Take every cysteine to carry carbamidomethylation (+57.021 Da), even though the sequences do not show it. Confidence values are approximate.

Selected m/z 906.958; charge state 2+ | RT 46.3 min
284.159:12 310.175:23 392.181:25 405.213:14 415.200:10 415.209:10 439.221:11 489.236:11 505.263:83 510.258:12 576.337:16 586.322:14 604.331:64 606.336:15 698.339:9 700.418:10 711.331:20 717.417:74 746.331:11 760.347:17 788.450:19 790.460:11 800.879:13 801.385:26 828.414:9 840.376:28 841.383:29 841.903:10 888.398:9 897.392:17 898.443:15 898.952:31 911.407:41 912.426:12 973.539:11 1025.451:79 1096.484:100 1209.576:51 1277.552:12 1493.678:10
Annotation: 1096.484: y10; 505.263: b4; 1025.451: y9; 717.417: b6; 604.331: b5; 1209.576: y11; 911.407: y8; 898.952: p-NH3++ M+1; 841.383: y7 M+1; 840.376: y7; 392.181: int(VYE); 310.175: y2; 711.331: y6; 788.450: b7; 576.337: a5; 898.443: p-NH3++; 586.322: b5-H2O; 800.879: y14++; 510.258: y4; 973.539: b9; 439.221: y3; 841.903: y15-NH3++
Possible identities: {"LVYEVLANAESNAEYK": 0.99}
Mods: none | Molecular formula: C81H125N19O28 | Matched intensity: 77% | Bond coverage: 11 of 15 | Protein: Large ribosomal subunit protein uL22 (rpl22, A0ABY6HUU2) | Species: Candidatus Lokiarchaeum | Neutral mass: 1811.901 Da | Order taken from the database: L1-V2, Y3-E4, S11-N12, Y15-K16

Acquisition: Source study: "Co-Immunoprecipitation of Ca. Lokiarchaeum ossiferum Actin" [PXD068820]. Biological source: Candidatus Lokiarchaeum ossiferum. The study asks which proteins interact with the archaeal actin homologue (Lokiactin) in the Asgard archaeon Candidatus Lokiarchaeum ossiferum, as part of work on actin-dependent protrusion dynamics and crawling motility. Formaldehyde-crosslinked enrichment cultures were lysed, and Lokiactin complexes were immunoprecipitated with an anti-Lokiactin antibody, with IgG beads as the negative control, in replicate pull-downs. Mild formaldehyde crosslinking, detergent lysis, anti-Lokiactin or IgG magnetic-bead IP; on-bead LysC/trypsin digestion, C18 StageTips; nanoLC (Aurora C18, 60 min gradient) on timsTOF HT in DDA-PASEF mode; FragPipe label-free quantification. Sample conditions: material: formaldehyde-crosslinked cell lysate; treatment: anti-Lokiactin antibody pull-down; extract: immunoprecipitation, on-bead digest. Enzymatic digestion was performed using trypsin. Source instrument: timsTOF HT.